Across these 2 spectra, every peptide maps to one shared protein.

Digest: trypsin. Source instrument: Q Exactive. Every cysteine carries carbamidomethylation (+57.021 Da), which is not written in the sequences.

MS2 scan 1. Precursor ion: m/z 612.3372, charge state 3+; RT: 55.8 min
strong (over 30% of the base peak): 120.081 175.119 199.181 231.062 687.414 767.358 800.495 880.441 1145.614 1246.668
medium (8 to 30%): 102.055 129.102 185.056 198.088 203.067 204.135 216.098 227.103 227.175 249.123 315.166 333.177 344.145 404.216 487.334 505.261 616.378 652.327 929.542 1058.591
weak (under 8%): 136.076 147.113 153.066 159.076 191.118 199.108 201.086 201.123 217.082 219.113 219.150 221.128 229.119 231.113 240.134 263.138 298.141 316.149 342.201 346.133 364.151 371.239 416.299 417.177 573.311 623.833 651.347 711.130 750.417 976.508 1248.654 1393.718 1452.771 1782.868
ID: LLGSAFTSEEIAEALKR
Reliability: very high, 99%
Not ruled out: none found
Assignments:
  175.119 y1
  416.299 y3
  487.334 y4
  616.378 y5
  687.414 y6
  800.495 y7
  929.542 y8
  1058.591 y9
  1145.614 y10
  573.311 y10(2+)
  1246.668 y11
  623.833 y11(2+)
  1393.718 y12
  227.175 b2
  199.181 a2
  159.076 internal SA
  191.118 internal AF-CO
  198.088 internal GSA-H2O
  201.086 internal AE
  216.098 internal GSA
  217.082 internal SE
  219.113 internal AF
  221.128 internal FT-CO
  231.113 internal FT-H2O
  249.123 internal FT
  102.055 imm(E)
  120.081 imm(F)
Looks chimeric with: DDLLDFTAEGK (2+), giving y1 147.113, y2 204.135, b2 231.062, y3 333.177, b3 344.145, y4 404.216, y5 505.261, y6 652.327, y7 767.358, y8 880.441

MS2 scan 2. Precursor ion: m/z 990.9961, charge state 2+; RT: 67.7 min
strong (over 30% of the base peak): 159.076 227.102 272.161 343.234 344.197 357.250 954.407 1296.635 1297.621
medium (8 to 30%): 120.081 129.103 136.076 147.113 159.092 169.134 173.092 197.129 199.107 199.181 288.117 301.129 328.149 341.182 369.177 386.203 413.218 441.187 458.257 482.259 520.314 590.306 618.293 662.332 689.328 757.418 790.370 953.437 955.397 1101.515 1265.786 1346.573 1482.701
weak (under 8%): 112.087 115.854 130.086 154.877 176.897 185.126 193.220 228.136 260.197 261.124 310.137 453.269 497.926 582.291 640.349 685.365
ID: SALINWPVFYTACDPVK
Reliability: very high, 98%
Not ruled out: none found
Assignments:
  147.113 y1
  343.234 y3
  458.257 y4
  618.293 y5
  689.328 y6
  790.370 y7
  953.437 y8
  1296.635 y11
  1482.701 y12
  159.076 b2
  272.161 b3
  685.365 b6
  129.103 y1-H2O
  130.086 y1-NH3
  482.259 b5-NH3
  169.134 internal PV-CO
  173.092 internal TA
  197.129 internal PV
  228.136 internal IN
  301.129 internal NW
  344.197 internal PVF
  120.081 imm(F)
  136.076 imm(Y)
  159.092 imm(W)

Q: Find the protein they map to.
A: Phenylalanine--tRNA ligase beta subunit (pheT, S6A2U5, Treponema pedis).

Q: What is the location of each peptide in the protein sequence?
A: SALINWPVFYTACDPVK (159-175), LLGSAFTSEEIAEALKR (311-327).

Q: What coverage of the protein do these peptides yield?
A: The covered part amounts to 34 of 580 residues (6%).